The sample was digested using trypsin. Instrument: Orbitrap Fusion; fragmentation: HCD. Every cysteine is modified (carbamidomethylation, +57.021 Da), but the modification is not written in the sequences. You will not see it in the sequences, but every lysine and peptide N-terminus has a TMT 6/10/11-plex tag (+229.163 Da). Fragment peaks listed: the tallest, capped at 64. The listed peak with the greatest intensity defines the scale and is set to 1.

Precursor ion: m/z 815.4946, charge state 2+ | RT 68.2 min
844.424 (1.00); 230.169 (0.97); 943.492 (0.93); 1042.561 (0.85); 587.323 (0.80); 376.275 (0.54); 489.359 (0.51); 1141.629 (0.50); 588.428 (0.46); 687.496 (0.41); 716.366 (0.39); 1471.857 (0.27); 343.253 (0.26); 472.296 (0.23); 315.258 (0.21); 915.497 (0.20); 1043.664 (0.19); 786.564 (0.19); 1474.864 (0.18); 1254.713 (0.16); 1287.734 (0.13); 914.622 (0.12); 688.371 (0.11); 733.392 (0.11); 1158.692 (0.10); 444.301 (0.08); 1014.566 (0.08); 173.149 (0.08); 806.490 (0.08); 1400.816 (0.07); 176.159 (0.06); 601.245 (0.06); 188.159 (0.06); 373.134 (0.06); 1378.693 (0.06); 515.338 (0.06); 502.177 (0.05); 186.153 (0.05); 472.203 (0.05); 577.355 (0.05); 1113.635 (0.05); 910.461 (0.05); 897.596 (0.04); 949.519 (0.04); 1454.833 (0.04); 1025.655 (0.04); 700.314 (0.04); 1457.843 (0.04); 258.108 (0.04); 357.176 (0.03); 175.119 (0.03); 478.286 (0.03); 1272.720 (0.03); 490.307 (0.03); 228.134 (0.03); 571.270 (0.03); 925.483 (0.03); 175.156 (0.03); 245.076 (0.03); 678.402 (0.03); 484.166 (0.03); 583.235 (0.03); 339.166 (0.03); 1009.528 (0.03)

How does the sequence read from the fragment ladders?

Precursor record: m/z 815.4946 | charge 2+ | neutral mass 1628.975 Da.

From a start of water plus a proton (19.018), the y ions read from the C-terminal end:
y1 376.275: +357.257 = K(+229.16)
y2 489.359: +113.084 = L/I
y3 588.428: +99.069 = V
y4 687.496: +99.068 = V
y5 786.564: +99.068 = V
y6 914.622: +128.058 = Q
y7 1043.664: +129.042 = E
y8 1158.692: +115.028 = D
y9 1287.734: +129.042 = E
The whole peptide (MH+) lies 342.25 above the last y ion, matching L/I with the terminal +229.16

Stepping through the b ions from the N-terminus, beginning from a proton (1.007):
b1 343.253: +342.246 = L/I with the terminal +229.16
b2 472.296: +129.043 = E
b3 587.323: +115.027 = D
b4 716.366: +129.043 = E
b5 844.424: +128.058 = Q
b6 943.492: +99.068 = V
b7 1042.561: +99.069 = V
b8 1141.629: +99.068 = V
b9 1254.713: +113.084 = L/I
Taking water and the last b ion from MH+ leaves 357.26 = K(+229.16)

The match is LEDEQVVVLK (calculated mass 1628.975 Da). These steps cannot tell L from I.

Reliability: very strong, 99%
Explained peaks:
- 228.13: int QV
- 230.17: whole tag
- 245.08: int ED
- 258.11: int EQ
- 315.26: a1
- 339.17: int EQV-H2O
- 343.25: b1
- 357.18: int EQV
- 373.13: int DEQ
- 376.28: y1
- 444.30: a2
- 472.20: int DEQV
- 472.30: b2
- 489.36: y2
- 502.18: int EDEQ
- 587.32: b3
- 588.43: y3
- 687.50: y4
- 688.37: a4
- 716.37: b4
- 786.56: y5
- 806.49: parent-H2O++
- 844.42: b5
- 897.60: y6-NH3
- 914.62: y6
- 915.50: a6
- 925.48: b6-H2O
- 943.49: b6
- 1014.57: a7
- 1025.66: y7-H2O
- 1042.56: b7
- 1043.66: y7
- 1113.64: a8
- 1141.63: b8
- 1158.69: y8
- 1254.71: b9
- 1287.73: y9